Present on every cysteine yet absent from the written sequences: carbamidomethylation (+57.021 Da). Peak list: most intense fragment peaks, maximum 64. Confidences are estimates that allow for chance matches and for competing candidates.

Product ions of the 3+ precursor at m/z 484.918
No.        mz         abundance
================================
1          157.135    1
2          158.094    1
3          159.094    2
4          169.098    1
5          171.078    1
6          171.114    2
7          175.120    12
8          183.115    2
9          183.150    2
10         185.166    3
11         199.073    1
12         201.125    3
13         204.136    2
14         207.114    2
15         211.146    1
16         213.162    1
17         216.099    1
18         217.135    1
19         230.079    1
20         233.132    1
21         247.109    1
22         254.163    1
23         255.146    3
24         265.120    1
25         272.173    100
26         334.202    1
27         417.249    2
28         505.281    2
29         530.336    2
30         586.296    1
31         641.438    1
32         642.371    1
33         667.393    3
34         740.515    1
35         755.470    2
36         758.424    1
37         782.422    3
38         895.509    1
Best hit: TNNNNIDHLLER - 0.90
Elemental formula: C59H97N21O22 | Monoisotopic mass: 1451.7117 Da | Cleavages seen: 8 of 11 | Source protein: Enoyl reductase (ER) domain-containing protein (100101183, A0A8R2C9J6) | Taxon: Bombyx mori | Neutral mass: 1451.732 Da
Annotated peaks: 158.094 y1-NH3 | 175.120 y1 | 199.073 b2-NH3 | 216.099 b2 | 334.202 y5++ | 417.249 y3 | 505.281 y8++ | 530.336 y4 | 667.393 y5 | 782.422 y6 | 895.509 y7

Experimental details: The sample derives from Bombyx mori. Recorded for this sample: material: whole animal; time: egg, freshly laid (white); stage: egg. Proteolysis: trypsin. Fragmentation: HCD; instrument: Orbitrap Exploris 480.